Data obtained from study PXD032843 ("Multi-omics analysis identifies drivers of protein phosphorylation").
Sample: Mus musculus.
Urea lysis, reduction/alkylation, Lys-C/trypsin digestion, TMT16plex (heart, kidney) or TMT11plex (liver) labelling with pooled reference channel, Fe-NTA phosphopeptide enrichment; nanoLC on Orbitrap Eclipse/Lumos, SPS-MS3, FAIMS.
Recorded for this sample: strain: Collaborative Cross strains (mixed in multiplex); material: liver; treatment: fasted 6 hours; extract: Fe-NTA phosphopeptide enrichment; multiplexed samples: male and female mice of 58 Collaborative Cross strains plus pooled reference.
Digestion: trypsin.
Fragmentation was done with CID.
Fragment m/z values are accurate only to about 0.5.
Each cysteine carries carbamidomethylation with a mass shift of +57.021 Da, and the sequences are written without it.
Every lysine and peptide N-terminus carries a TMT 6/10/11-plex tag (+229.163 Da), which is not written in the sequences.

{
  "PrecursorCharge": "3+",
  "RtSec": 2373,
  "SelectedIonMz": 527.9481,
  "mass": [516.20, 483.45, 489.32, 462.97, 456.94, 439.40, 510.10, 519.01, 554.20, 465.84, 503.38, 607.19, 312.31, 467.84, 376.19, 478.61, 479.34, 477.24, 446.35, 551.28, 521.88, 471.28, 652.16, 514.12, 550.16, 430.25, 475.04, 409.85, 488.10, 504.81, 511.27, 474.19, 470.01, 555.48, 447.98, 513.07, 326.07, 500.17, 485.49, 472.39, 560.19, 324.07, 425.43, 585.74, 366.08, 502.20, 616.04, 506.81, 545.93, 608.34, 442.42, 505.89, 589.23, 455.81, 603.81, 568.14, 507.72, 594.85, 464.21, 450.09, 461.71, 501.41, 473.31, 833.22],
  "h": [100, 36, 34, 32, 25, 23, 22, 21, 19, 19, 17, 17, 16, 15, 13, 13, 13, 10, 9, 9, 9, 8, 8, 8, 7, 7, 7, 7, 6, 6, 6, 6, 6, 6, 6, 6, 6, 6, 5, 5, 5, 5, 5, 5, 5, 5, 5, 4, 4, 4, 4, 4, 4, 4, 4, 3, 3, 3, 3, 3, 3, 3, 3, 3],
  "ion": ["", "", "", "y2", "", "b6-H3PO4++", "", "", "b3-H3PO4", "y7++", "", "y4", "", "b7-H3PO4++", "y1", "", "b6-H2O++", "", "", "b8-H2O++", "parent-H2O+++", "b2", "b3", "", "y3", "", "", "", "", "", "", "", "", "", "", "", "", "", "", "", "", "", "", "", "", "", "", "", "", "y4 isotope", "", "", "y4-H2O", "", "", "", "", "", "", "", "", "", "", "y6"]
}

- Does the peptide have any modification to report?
  Yes, modified as follows: phosphorylation on T3.

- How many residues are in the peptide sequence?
  10 residues in total.

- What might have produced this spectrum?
  QLT[Phospho]PPEGSSK
Confidence: 99%

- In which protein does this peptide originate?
  Eukaryotic translation initiation factor 3 subunit C (Eif3c, Q8R1B4), residues 520 to 529.

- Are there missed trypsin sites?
  Zero missed sites.

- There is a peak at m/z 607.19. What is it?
  The peak at m/z 607.19 belongs to y4, i.e. the last 4 residues (GSSK), charge 1+.

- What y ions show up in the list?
  y1, y2, y3, y4, y6 and y7.